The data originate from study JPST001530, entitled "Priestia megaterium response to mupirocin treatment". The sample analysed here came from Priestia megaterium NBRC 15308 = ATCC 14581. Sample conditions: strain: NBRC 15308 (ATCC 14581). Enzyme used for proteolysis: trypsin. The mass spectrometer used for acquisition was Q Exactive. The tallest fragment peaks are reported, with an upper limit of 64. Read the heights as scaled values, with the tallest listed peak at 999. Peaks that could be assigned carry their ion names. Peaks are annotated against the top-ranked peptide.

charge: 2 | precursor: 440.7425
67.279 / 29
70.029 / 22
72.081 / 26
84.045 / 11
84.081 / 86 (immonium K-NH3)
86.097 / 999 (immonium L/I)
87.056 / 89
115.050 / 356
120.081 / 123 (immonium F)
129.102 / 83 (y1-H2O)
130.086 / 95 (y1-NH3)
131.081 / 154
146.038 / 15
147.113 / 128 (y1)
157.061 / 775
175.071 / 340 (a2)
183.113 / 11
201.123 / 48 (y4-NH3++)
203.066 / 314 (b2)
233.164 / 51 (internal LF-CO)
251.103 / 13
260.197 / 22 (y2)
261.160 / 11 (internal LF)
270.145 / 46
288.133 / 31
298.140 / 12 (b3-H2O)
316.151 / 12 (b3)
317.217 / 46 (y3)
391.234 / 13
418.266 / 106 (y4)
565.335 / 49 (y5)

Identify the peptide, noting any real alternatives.
1. SDLFTGLK (99%)

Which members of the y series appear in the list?
y1, y2, y3, y4 and y5.